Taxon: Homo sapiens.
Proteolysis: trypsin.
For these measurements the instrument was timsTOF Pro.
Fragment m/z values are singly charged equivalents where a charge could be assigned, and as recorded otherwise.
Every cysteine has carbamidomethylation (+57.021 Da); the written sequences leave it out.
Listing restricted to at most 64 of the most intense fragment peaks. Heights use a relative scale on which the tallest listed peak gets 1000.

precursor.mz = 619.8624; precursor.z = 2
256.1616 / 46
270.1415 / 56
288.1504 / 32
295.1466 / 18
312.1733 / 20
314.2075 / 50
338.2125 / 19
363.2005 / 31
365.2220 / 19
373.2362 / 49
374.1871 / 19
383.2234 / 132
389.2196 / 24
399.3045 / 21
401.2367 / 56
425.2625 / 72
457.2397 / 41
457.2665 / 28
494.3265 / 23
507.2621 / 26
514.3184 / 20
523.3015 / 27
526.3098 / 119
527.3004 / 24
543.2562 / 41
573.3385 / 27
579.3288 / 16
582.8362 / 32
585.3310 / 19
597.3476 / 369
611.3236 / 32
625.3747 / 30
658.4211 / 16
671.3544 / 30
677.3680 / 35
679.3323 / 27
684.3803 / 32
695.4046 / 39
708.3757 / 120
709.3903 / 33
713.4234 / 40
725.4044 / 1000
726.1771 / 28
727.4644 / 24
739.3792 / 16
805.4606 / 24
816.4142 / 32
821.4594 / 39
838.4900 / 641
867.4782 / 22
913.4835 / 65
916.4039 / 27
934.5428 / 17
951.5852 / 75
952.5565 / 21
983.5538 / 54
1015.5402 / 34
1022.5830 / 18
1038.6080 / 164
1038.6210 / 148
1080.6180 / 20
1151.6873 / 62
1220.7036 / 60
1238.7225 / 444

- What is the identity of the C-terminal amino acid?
  Arginine, R.

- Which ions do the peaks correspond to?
  725.40 [y6+] | 363.20 [y6++] | 838.49 [y7+ +L] | 1038.61 [y9+ +IS] | 1151.69 [y10+ +I] | 314.21 [b3+ +SII] | 401.24 [b4+ +S] | 514.32 [b5+ +L] | 708.38 [y6-NH3+] | 821.46 [y7-NH3+] | 383.22 [b4-H2O+] | 1238.72 [prec+]

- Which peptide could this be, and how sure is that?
  SIISLLDKHGR
Confidence: 0.95